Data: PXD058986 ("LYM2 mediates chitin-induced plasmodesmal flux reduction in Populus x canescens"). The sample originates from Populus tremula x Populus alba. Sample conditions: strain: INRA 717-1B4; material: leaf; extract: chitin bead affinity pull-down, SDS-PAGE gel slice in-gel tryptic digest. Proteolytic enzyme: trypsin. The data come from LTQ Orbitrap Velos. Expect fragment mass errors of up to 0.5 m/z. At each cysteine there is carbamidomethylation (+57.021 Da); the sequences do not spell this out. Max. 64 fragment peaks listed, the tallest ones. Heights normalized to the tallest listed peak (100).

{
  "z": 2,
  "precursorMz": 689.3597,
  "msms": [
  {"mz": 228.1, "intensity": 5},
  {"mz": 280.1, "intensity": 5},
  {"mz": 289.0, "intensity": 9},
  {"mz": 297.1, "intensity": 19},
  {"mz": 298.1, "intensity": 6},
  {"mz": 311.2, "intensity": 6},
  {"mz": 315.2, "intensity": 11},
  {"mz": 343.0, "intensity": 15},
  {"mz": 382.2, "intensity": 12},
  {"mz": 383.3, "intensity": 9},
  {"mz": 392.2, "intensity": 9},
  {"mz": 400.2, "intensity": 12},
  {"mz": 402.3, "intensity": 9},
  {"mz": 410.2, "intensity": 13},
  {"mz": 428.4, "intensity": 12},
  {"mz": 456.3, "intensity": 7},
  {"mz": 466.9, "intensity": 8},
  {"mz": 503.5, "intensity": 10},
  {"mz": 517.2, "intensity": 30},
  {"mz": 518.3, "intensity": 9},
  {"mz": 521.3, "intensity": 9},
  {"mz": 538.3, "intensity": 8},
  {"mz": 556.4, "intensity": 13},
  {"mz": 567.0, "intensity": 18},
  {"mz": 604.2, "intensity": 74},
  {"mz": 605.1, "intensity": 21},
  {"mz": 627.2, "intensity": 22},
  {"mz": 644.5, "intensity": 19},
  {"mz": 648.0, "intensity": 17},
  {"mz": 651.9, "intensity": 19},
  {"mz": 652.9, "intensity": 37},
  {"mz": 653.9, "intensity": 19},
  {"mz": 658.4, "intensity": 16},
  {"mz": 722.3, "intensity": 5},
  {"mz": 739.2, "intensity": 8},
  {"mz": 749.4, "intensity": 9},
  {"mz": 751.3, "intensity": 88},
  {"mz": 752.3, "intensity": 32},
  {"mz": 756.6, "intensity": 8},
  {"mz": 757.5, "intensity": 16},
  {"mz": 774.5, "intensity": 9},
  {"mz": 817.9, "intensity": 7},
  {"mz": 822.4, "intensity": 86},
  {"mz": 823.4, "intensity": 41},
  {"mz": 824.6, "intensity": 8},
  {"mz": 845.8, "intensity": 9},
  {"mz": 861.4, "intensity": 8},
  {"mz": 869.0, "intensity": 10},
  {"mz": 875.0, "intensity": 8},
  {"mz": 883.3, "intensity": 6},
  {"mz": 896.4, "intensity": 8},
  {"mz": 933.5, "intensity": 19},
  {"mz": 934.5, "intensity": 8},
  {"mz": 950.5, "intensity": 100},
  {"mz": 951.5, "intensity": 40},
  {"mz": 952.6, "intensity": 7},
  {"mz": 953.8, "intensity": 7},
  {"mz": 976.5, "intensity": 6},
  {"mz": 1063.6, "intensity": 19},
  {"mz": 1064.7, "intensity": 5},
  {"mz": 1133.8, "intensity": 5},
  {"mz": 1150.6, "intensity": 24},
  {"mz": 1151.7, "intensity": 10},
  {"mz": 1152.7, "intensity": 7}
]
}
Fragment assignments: b2 = 228.1, y2 = 289.0, b3-H2O = 297.1, b3 = 315.2, a4 = 400.2, y3 = 402.3, b4-H2O = 410.2, b4 = 428.4, y4 = 517.2, y4 13C = 518.3, b5-H2O = 538.3, b5 = 556.4, y5 = 604.2, y5 13C = 605.1, b6 = 627.2, y6 = 751.3, y6 13C = 752.3, b7 = 774.5, y7 = 822.4, y7 13C = 823.4, b8 = 861.4, y8-NH3 = 933.5, y8-NH3 13C = 934.5, y8 = 950.5, y8 13C = 951.5, b9 = 976.5, y9 = 1063.6, y9 13C = 1064.7, y10 = 1150.6, y10 13C = 1151.7
Peptide candidates: {"LNSIQAFSDINR": "very high"}
Modifications: none; Chemical formula: C59H96N18O20; Calculated monoisotopic mass: 1376.7048 Da; Measured neutral mass: 1376.705 Da; Residues the ladder does not order: L1-N2, N11-R12